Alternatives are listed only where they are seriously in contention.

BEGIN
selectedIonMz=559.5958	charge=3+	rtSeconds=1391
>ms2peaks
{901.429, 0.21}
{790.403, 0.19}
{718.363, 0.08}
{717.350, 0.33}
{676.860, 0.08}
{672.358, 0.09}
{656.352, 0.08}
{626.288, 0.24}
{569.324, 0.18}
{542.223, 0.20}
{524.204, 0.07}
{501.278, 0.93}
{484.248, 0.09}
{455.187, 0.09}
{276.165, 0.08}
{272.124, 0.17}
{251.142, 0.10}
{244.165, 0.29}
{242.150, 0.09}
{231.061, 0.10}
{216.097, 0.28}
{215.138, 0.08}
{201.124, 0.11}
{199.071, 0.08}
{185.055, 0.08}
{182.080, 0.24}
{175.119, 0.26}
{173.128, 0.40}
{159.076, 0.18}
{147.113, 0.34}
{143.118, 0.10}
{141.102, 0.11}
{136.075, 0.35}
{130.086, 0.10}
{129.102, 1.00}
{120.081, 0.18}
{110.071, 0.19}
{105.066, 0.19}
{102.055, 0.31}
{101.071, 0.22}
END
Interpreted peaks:
  101.071 imm Q
  102.055 imm E
  129.102 a1
  175.119 y1
  251.142 y4^2
  272.124 b2
  276.165 y2
  455.187 b4-H2O
  484.248 y4-NH3
  501.278 y4
  542.223 b5-H2O
  717.350 y6
Best hit: (cam)-VDNSSLTGESEPQTR (toss-up)
Measured neutral mass: 1675.766 Da

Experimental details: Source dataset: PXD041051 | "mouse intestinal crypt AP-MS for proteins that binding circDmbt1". Taxonomy: Mus musculus. Conditions of this sample: material: intestinal crypt protein extract; treatment: circDmbt1 RNA probe pull-down; extract: biotin RNA probe pull-down eluate. Protein digestion was performed with trypsin. The spectra come from Q Exactive, and fragmentation was by HCD.